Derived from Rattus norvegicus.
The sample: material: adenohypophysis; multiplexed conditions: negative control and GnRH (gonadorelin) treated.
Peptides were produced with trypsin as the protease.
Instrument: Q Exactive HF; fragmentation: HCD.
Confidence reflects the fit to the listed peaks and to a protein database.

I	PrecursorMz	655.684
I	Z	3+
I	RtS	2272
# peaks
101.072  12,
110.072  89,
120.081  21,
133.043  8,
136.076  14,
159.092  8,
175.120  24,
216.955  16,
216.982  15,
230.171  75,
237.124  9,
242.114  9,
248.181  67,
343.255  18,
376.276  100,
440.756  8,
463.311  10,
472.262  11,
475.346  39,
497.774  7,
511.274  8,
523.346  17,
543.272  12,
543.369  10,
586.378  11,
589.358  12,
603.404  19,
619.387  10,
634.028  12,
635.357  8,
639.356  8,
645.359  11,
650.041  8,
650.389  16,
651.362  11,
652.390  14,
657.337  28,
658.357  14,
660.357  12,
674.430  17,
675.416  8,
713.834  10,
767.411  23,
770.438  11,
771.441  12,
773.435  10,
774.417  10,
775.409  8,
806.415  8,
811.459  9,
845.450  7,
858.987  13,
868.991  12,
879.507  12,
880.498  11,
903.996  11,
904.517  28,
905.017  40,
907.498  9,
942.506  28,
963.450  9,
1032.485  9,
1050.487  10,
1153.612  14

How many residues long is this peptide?
Peptide length = 12 residues.

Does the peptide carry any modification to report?
Yes. The peptide carries the following: a TMT 6/10/11-plex tag on the N-terminus, carbamidomethylation on C6, deamidation on N9 and a TMT 6/10/11-plex tag on K12.

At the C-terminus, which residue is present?
The residue is lysine (K).

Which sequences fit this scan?
(tmt)-VMITHC(cam)NLN(deam)EFK(tmt)
ID confidence: 99%
Runners-up: none in contention

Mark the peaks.
110.072 (imm. H); 120.081 (imm. F); 133.043 (imm. C(cam)); 230.171 (tag ion); 376.276 (y1); 440.756 (y5++); 497.774 (y6++); 523.346 (y2); 543.272 (b7++); 635.357 (y3-NH3); 652.390 (y3); 657.337 (b9++); 767.411 (y4); 811.459 (b5); 880.498 (y5)

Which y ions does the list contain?
y1, y2, y3, y4, y5 and y6.

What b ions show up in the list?
b5, b7 and b9.